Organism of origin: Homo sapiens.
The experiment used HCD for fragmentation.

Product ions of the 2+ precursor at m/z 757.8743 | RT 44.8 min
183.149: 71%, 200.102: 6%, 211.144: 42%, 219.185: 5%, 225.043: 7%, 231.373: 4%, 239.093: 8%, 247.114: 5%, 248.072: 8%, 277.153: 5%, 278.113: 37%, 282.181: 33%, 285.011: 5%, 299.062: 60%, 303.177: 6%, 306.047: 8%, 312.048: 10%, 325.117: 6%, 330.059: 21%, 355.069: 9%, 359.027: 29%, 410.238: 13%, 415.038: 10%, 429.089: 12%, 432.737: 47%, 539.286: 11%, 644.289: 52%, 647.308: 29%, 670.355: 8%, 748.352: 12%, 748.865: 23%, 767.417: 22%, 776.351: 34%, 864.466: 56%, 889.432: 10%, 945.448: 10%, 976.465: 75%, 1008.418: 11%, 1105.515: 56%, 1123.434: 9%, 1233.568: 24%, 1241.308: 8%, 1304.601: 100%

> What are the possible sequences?
  PIAQESLESQEQR (prob. 99%)

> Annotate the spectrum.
{"y11": 1304.601, "y8": 976.465, "a2": 183.149, "y9": 1105.515, "y11-NH3²⁺": 644.289, "b2": 211.144, "y6": 776.351, "b3": 282.181, "y5": 647.308, "y10": 1233.568, "p-H2O²⁺": 748.865, "b4": 410.238, "b5": 539.286, "y7": 889.432, "y2": 303.177, "int. AQ": 200.102}

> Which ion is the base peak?
Peak m/z 1304.601 -> y11: the last 11 residues (AQESLESQEQR), charge 1+.

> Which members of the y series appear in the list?
y2, y5, y6, y7, y8, y9, y10 and y11.

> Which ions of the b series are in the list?
b2, b3, b4 and b5.

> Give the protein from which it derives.
Gem-associated protein 7 (GEMIN7, Q9H840), residues 45 to 57.